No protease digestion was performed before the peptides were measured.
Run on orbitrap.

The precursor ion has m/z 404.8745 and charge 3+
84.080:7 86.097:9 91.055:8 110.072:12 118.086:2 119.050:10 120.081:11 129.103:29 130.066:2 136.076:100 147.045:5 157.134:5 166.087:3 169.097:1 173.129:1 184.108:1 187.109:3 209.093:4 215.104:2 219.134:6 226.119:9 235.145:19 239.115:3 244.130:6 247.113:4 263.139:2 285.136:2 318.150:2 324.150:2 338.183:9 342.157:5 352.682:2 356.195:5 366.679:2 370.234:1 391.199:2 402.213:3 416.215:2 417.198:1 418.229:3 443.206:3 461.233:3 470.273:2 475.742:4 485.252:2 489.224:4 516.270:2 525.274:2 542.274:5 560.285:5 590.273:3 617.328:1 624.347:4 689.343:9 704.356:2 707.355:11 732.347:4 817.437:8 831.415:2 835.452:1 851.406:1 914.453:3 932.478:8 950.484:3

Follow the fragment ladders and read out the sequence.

The neutral mass calculated from the precursor m/z 404.8745 and charge 3+ is 1211.602 Da.

y series, C-terminal end first, starting from the mass of water plus a proton (19.018):
y1 118.086: +99.068 = V
y2 219.134: +101.048 = T
y3 356.195: +137.061 = H
y5 560.285: +204.090 = a gap that may be F + G (this step gives no order)
y6 707.355: +147.070 = F
y7 835.452: +128.097 = K
y8 950.484: +115.032 = D
From the final y ion to the full peptide (MH+): 262.12 = a gap that may be V + Y (this step gives no order)

The steps fix [262.12 Da]DKF[204.090 Da]HTV, where a mass stands for residues that they leave open.

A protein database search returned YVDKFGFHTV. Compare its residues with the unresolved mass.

The gap of 262.12 is YV, calculated 262.132.
The gap of 204.090 is GF, calculated 204.090.
The peptide's calculated mass is 1211.598 Da.

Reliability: 99%
Peak assignments:
- imm K-17, 84.080
- imm H, 110.072
- y1, 118.086
- imm F, 120.081
- imm Y, 136.076
- internal VD-28, 187.109
- internal VD, 215.104
- y2, 219.134
- a2, 235.145
- internal HT, 239.115
- internal DK, 244.130
- b2, 263.139
- internal FH, 285.136
- y3-18, 338.183
- internal GFH, 342.157
- y3, 356.195
- internal DKF, 391.199
- y7(2+), 418.229
- internal GFHT, 443.206
- y8(2+), 475.742
- y4-18, 485.252
- b8-17(2+), 489.224
- y9-18(2+), 516.270
- y9(2+), 525.274
- y5-18, 542.274
- y5, 560.285
- y6-18, 689.343
- y6, 707.355
- y7-18, 817.437
- y7, 835.452
- y8-18, 932.478
- y8, 950.484